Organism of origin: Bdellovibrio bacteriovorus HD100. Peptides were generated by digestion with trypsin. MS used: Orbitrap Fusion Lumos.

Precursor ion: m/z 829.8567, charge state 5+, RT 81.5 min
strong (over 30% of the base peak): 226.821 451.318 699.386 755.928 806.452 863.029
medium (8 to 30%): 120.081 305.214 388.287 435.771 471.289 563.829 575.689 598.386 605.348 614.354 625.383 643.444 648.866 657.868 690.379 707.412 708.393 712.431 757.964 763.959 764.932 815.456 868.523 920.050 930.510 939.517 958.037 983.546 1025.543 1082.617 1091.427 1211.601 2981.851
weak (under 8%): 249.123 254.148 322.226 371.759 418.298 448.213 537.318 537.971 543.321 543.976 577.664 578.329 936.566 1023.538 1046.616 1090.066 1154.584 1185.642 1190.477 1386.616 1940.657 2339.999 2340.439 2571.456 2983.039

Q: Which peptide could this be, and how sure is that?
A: (tmtpro)-LTLTHAGQTSTLTFTGDEENPLK(tmtpro)VNGVNFK(tmtpro) [99%]

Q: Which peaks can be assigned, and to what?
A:
| m/z | ion |
|---|---|
| 120.081 | Imm-F |
| 249.123 | internal TF |
| 305.214 | whole tag |
| 418.298 | b1 |
| 435.771 | b5^2 |
| 451.318 | y1 |
| 471.289 | b6^2 |
| 563.829 | b8^2 |
| 598.386 | y2 |
| 605.348 | b9-H2O^2 |
| 614.354 | b9^2 |
| 643.444 | internal PLK(tmtpro) |
| 648.866 | b10-H2O^2 |
| 657.868 | b10^2 |
| 699.386 | b11-H2O^2 |
| 708.393 | b11^2 |
| 712.431 | y3 |
| 755.928 | b12-H2O^2 |
| 764.932 | b12^2 |
| 806.452 | b13-H2O^2 |
| 815.456 | b13^2 |
| 868.523 | y5 |
| 930.510 | b15-H2O^2 |
| 939.517 | b15^2 |
| 1025.543 | b17^2 |
| 1090.066 | b18^2 |
| 1154.584 | b19^2 |
| 1211.601 | b20^2 |

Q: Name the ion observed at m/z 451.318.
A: The signal at m/z 451.318 corresponds to y1, namely the last residue (K), charge 1+.

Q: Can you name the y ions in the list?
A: y1, y2, y3 and y5.

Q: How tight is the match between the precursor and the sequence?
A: Compared with the calculated m/z (829.8598), the error amounts to -3.7 ppm.